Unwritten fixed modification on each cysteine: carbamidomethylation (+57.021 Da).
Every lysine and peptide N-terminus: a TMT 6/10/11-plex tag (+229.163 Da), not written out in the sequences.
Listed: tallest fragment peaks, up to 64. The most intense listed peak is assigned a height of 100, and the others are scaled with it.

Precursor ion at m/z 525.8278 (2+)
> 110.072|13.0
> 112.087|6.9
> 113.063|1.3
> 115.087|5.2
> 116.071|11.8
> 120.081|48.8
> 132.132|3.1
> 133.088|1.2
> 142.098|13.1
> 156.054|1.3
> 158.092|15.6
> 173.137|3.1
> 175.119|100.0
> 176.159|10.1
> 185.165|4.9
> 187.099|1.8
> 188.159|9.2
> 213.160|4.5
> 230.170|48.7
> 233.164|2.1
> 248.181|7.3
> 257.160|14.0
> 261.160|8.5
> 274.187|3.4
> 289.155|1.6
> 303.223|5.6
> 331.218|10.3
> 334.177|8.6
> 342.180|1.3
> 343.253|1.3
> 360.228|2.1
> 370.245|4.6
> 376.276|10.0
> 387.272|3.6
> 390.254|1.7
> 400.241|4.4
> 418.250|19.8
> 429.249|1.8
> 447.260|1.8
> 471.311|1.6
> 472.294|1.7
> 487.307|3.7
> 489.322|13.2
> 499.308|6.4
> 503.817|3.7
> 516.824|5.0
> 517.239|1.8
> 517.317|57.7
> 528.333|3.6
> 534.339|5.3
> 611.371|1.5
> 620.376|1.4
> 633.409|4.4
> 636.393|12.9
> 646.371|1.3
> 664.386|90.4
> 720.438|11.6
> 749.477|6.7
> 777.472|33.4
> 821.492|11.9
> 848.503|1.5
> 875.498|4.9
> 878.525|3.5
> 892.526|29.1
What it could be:
1) TSVFLVR: high, 99%
Share of listed intensity explained: 77% | Protein match: Gem-associated protein 5 (GEMIN5, Q8TEQ6)
Marked peaks: 112.087 -> immonium R-17 | 120.081 -> immonium F | 158.092 -> y1-17 | 175.119 -> y1 | 185.165 -> LV-28 internal | 213.160 -> LV internal | 230.170 -> cleaved tag | 233.164 -> FL-28 internal | 257.160 -> y2-17 | 261.160 -> FL internal | 274.187 -> y2 | 303.223 -> a1 | 331.218 -> b1 | 334.177 -> SVF internal | 360.228 -> VFL internal | 370.245 -> y3-17 | 387.272 -> y3 | 390.254 -> a2 | 400.241 -> b2-18 | 418.250 -> b2 | 447.260 -> SVFL internal | 489.322 -> a3 | 499.308 -> b3-18 | 516.824 -> parent-18^2 | 517.317 -> b3 | 534.339 -> y4 | 633.409 -> y5 | 636.393 -> a4 | 646.371 -> b4-18 | 664.386 -> b4 | 720.438 -> y6 | 749.477 -> a5 | 777.472 -> b5

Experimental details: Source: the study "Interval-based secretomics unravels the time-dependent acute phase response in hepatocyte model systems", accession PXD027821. The biological source of the sample is Homo sapiens. Conditions of this sample: material: secretome (cell culture supernatant). The peptides result from digestion with trypsin. What were the spectra measured on? Q Exactive.